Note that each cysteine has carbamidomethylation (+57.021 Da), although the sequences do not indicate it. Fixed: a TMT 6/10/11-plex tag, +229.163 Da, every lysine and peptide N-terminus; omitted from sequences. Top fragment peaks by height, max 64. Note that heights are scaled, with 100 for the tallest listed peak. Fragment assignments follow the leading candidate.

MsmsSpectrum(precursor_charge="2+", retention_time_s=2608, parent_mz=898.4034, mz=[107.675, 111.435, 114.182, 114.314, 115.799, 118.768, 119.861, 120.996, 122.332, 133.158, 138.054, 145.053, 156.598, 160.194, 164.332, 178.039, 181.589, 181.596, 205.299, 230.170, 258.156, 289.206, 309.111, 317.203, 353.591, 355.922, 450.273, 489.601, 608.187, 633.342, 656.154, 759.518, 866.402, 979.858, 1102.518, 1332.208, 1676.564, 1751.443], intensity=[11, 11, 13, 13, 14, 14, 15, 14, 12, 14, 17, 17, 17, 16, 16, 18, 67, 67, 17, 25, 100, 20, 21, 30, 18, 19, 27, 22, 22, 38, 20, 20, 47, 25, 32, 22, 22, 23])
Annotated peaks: 230.170: cleaved tag; 258.156: y2-CH4SO; 289.206: a1; 317.203: b1; 633.342: b4; 866.402: prec-CH4SO++; 1102.518: b9
Peptide call: SQTSPEAGDEAGDM[+15.9949]R, 0.60; or something else, 0.40

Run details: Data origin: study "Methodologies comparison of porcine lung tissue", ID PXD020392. The sample analysed here came from Sus scrofa domesticus. The sample: material: lung tissue; tmt mix: control and hydrogen sulfide inhalation lung samples; fraction: fraction 4. Enzyme used for proteolysis: trypsin. MS/MS on Orbitrap Fusion Lumos, fragmentation by HCD.